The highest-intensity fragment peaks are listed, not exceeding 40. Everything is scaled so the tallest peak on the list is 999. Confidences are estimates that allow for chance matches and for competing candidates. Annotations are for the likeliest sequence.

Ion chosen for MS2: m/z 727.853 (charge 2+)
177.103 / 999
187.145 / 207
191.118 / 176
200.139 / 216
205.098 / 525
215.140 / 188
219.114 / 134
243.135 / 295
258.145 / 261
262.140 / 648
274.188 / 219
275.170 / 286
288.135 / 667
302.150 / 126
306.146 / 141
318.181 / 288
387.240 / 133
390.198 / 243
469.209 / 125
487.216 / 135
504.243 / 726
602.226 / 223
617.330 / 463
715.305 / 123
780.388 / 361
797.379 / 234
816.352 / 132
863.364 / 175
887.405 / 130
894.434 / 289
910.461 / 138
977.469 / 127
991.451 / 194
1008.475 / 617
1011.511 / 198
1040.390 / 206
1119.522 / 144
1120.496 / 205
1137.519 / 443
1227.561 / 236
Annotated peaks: 275.170 y(2) +QK, 390.198 y(3) +D, 504.243 y(4) +N, 617.330 y(5) +I, 780.388 y(6) +Y, 894.434 y(7) +N, 1008.475 y(8) +N, 1137.519 y(9) +E, 205.098 b(2) +GF, 318.181 b(3) +L, 258.145 y(2)-NH3, 487.216 y(4)-NH3, 991.451 y(8)-NH3, 1119.522 y(9)-H2O, 1120.496 y(9)-NH3, 177.103 a(2), 215.140 internal LE-CO, 243.135 internal LE
Ranking:
* GFLENNYINDQK, probability 99%
Explained intensity: 59%
Measured neutral mass: 1453.691 Da
Order not shown by the fragments: G1-F2, Q11-K12

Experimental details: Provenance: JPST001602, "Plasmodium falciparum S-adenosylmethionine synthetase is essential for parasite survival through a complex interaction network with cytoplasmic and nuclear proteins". Conditions of this sample: organism: Plasmodium falciparum; strain: NF54; extract: streptavidin pull-down of biotinylated proteins; method: nanoLC-MS/MS Orbitrap Exploris 480 DDA positive mode. The sample was digested using trypsin. Precursor fragmentation: HCD.